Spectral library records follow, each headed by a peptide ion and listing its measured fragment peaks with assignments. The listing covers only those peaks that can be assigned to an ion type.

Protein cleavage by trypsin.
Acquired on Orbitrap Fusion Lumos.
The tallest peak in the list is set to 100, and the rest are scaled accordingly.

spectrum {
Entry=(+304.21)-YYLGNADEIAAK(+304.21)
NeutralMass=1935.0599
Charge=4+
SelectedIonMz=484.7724
136.075/21 imm Y;
172.072/8 int. GN;
186.087/5 int. NA;
243.109/4 int. GNA;
245.076/6 int. DE;
261.683/2 y2 2+;
285.155/2 int. LGN;
301.115/3 int. NAD;
305.214/9 whole tag;
316.113/2 int. ADE;
358.135/4 int. GNAD;
358.161/2 int. DEI;
440.283/14 a1;
451.320/65 y1;
468.278/71 b1;
522.357/53 y2;
593.394/38 y3;
603.344/16 a2;
631.341/100 b2;
706.480/6 y4;
716.430/3 a3;
744.426/31 b3;
801.447/18 b4;
835.515/2 y5;
915.494/7 b5;
986.526/3 b6;
1101.549/6 b7;
1230.597/5 b8
}
P(correct): 99%

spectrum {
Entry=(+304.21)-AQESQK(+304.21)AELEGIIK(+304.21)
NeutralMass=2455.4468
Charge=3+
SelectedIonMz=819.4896
305.214/28 whole tag;
348.258/8 a1;
376.252/34 b1;
451.320/100 y1;
504.310/19 b2;
564.404/93 y2;
633.350/25 b3;
640.876/28 b6 2+;
676.394/33 b7 2+;
677.492/14 y3;
720.386/11 b4;
734.510/69 y4;
740.916/91 b8 2+;
797.458/50 b9 2+;
813.487/32 prec-H2O 3+;
861.979/65 b10 2+;
863.552/39 y5;
890.490/64 b11 2+;
912.554/16 y11 2+;
947.030/66 b12 2+;
976.637/43 y6;
977.087/9 y12 2+;
1003.572/31 b13 2+;
1593.914/7 b9;
1893.069/7 b12
}
P(correct): 99%

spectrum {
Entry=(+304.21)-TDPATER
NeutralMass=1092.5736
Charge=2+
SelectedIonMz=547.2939
158.092/1 y1-NH3;
175.119/9 y1;
231.097/1 int. TE;
270.145/1 int. PAT;
287.134/1 y2-NH3;
304.161/1 y2;
388.182/2 y3-NH3;
399.187/1 int. PATE;
406.263/2 b1;
521.289/38 b2;
555.287/3 y5-H2O;
556.272/5 y5-NH3;
573.298/100 y5;
661.385/1 a4;
689.379/4 b4;
772.415/1 b5-H2O;
790.426/1 b5;
919.460/1 b6
}
P(correct): 99%

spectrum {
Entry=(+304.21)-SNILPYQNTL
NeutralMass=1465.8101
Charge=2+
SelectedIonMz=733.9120
188.103/2 int. NT-CO;
216.098/7 int. NT;
233.128/15 int. PY-CO;
233.150/4 y2;
243.109/5 int. QN;
261.123/14 int. PY;
292.129/4 int. YQ;
326.146/3 int. QNT-H2O;
329.182/7 y3-H2O;
330.165/4 y3-NH3;
344.156/3 int. QNT;
389.182/24 int. PYQ;
392.247/8 b1;
406.172/2 int. YQN;
457.240/6 y4-H2O;
475.250/2 y4;
478.294/3 a2;
488.279/3 b2-H2O;
503.225/10 int. PYQN;
506.290/41 b2;
591.379/34 a3;
601.365/1 b3-H2O;
604.271/4 int. PYQNT;
619.374/100 b3;
621.289/2 y5-NH3;
714.448/2 b4-H2O;
715.435/2 b4-NH3;
717.358/3 y6-H2O;
718.340/5 y6-NH3;
829.509/2 b5;
848.450/1 y7;
964.579/5 a6;
992.573/9 b6;
1120.632/3 b7
}
P(correct): 99%